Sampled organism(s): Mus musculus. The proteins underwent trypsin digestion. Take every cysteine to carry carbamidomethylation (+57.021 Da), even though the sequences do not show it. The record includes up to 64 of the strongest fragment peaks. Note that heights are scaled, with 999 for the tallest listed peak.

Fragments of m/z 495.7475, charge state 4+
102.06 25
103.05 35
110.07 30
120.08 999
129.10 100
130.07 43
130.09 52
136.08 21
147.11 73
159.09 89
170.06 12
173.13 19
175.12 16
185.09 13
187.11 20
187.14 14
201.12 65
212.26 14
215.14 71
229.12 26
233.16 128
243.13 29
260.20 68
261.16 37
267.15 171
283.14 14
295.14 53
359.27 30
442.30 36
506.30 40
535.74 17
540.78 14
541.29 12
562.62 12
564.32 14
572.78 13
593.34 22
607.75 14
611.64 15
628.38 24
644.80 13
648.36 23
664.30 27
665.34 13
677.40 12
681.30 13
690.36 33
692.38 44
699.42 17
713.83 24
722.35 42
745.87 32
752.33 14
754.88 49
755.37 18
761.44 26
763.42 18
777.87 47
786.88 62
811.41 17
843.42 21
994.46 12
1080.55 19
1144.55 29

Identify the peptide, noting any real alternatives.
FFLENGKHDEAWM(+15.99)VLK - 99%

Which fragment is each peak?
E immonium: 102.06
H immonium: 110.07
F immonium: 120.08
y1-H2O: 129.10
y1-NH3: 130.09
y1: 147.11
W immonium: 159.09
internal LE-CO: 215.14
internal FL-CO: 233.16
internal LE: 243.13
y2: 260.20
internal FL: 261.16
a2: 267.15
b2: 295.14
y3: 359.27
y4-CH4SO: 442.30
y4: 506.30
y9-CH4SO^2: 540.78
y14^3: 562.62
y9^2: 572.78
y15^3: 611.64
y5-CH4SO: 628.38
b11^2: 644.80
y11^2: 665.34
y12-CH4SO^2: 690.36
y5: 692.38
y6-CH4SO: 699.42
y12-NH3^2: 713.83
y12^2: 722.35
y13-CH4SO^2: 754.88
y6: 763.42
y13-H2O^2: 777.87
y13^2: 786.88
y14^2: 843.42
y9-CH4SO: 1080.55
y9: 1144.55

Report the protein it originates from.
Synaptic vesicle glycoprotein 2A (Sv2a, Q9JIS5), residues 360 to 375.